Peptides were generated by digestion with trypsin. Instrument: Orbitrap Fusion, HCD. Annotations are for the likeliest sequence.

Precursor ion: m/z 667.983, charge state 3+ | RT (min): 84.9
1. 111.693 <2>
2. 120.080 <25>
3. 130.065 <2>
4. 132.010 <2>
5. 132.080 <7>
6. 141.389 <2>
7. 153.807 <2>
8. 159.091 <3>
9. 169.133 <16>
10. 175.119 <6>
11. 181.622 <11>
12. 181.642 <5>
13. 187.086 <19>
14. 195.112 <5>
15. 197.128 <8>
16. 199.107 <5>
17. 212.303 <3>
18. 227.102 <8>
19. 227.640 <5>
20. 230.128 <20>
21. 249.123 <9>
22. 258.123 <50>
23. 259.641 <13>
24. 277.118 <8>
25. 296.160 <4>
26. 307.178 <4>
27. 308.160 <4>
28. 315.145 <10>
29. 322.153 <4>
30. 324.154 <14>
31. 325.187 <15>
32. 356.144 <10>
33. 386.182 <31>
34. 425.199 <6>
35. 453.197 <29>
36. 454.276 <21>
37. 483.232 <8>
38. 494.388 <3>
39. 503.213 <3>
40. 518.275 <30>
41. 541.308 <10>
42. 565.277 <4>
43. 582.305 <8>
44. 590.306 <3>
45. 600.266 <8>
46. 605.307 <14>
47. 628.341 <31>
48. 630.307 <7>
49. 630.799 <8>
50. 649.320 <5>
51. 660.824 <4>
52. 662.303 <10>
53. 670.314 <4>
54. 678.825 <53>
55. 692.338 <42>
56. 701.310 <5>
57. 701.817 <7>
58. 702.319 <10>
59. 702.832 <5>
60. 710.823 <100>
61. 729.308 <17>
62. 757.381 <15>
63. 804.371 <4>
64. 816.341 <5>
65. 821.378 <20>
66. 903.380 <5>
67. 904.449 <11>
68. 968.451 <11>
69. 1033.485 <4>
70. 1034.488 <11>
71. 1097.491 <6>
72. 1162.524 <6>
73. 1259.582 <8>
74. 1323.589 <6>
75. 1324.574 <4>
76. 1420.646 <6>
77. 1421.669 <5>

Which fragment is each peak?
120.080: imm F
159.091: imm W
169.133: internal PV-28
175.119: y1
195.112: internal PP
197.128: internal PV
199.107: internal PE-28
227.102: internal PE
227.640: y4-64^2
230.128: a2
249.123: internal EF-28
258.123: b2
259.641: y4^2
277.118: internal EF
315.145: internal WQ
322.153: y2
324.154: internal PPE
325.187: internal QPV
356.144: internal PEE
386.182: b3
453.197: internal PPEE
454.276: y4-64
483.232: b4
503.213: internal PEEF
518.275: y4
541.308: y5-64
565.277: b5-17
582.305: b5
600.266: internal PPEEF
605.307: y5
628.341: y6-64
649.320: internal PVPPEE
662.303: y11^2
678.825: y12-64^2
692.338: y6
701.817: y12-18^2
702.319: y12-18^2 iso1
710.823: y12^2
729.308: internal PPEEFE
757.381: y7-64
821.378: y7
904.449: y8-64
968.451: y8
1034.488: b9
1097.491: y9
1259.582: y11-64
1323.589: y11
1420.646: y12

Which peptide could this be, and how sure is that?
AWQPVPPEEFESSPVM[Oxidation]R [firm, 99%]

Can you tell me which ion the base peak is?
The m/z 710.823 peak is y12^2, meaning the last 12 residues (PPEEFESSPVMR), charge 2+.

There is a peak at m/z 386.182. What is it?
It is b3 at m/z 386.182: the first 3 residues (AWQ), charge 1+.